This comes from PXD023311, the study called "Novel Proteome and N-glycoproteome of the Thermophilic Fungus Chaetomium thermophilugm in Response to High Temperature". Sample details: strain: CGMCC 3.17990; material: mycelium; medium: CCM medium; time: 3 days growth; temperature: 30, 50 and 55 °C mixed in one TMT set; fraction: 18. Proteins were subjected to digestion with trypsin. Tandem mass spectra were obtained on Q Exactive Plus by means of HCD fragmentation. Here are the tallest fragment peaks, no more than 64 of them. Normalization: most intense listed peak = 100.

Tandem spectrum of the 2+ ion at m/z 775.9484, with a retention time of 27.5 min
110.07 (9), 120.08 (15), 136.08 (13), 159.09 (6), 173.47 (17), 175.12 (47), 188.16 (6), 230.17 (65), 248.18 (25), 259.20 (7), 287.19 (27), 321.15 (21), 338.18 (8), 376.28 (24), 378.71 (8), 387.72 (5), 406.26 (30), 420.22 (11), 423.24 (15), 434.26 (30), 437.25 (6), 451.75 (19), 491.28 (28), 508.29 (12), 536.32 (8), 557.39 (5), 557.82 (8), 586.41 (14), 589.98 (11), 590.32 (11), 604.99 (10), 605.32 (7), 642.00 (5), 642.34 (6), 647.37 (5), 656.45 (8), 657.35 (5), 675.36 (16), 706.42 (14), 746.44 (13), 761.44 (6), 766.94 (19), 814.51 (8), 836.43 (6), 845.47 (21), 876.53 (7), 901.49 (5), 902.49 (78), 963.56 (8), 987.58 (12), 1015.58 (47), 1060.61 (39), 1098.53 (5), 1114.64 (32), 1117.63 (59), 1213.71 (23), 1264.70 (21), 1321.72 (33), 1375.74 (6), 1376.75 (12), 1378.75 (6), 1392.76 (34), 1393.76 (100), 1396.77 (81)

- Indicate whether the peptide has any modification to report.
  Yes. To be listed: a TMT 6/10/11-plex tag on the N-terminus.

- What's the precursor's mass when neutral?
  Evaluating 2 × (m/z − 1.00728) gives 1549.882 Da.

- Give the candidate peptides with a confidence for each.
  1. [TMT6plex]-GFGPSVAGIVVYR (secure)

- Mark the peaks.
  y1 175.12, y2 338.18, y3 437.25, y4 536.32, y6 706.42, y8 876.53, y9 963.56, y10 1060.61, y11 1117.63, y12 1264.70, b1 287.19, b2 434.26, b3 491.28, b5 675.36, b7 845.47, b8 902.49, b9 1015.58, b10 1114.64, b11 1213.71, y2-NH3 321.15, y3-NH3 420.22, b5-H2O 657.35, a1 259.20, a2 406.26, a5 647.37, a9 987.58, precursor-H2O++ 766.94, immonium F 120.08, immonium Y 136.08, intact tag 230.17

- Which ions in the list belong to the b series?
  b1, b2, b3, b5, b7, b8, b9, b10 and b11.

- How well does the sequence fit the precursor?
  The theoretical m/z is 775.9483, which gives an error of +0.2 ppm.

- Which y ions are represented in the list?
  y1, y2, y3, y4, y6, y8, y9, y10, y11 and y12.